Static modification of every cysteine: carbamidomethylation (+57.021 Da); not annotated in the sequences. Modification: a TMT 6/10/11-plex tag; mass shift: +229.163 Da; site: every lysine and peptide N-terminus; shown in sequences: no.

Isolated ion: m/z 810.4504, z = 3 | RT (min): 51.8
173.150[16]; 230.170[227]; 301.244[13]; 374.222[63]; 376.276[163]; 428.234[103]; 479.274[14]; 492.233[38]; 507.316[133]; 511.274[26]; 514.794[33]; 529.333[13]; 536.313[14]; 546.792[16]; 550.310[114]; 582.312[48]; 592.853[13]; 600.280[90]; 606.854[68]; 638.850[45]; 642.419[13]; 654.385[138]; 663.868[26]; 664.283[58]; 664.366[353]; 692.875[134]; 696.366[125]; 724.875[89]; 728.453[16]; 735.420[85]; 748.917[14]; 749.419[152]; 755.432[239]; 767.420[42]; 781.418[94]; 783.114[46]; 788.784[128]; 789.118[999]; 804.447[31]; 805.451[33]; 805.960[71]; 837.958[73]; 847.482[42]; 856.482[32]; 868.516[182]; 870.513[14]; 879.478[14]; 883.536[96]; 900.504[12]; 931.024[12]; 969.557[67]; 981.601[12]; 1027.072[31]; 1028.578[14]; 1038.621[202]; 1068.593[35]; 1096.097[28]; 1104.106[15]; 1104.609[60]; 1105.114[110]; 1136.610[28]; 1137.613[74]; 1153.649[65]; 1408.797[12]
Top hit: M(ox)N(deam)GDKAAIDGIITFMK
Posterior probability: 99%
Elemental formula: C99[13C]12H184N21[15N]3O31S2
Theoretical neutral mass: 2428.3314 Da
Bonds covered: 14 of 15
Precursor neutral mass: 2428.329 Da
Peak assignments:
789.12  parent-CH4SO³⁺
755.43  y4
230.17  tag ion
1038.62  y7
868.52  y5
376.28  y1
654.39  y3
507.32  y2
696.37  b9²⁺
428.23  b2-CH4SO
883.54  y12²⁺
781.42  b11²⁺
600.28  b4-CH4SO
724.88  b10²⁺
837.96  b12²⁺
969.56  y14²⁺
1153.65  y8
664.28  b4
582.31  b7²⁺
638.85  b8²⁺
492.23  b2
1027.07  y15²⁺
804.45  parent-H2O³⁺
511.27  b5²⁺
546.79  b6²⁺
1028.58  b6-CH4SO
879.48  b13-H2O²⁺
981.60  y6
1408.80  y11

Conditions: Source species: Eriocheir sinensis. Conditions of this sample: material: androgenic gland. Proteins were cut into peptides with trypsin. Fragmentation was carried out by HCD, with Q Exactive HF as the instrument.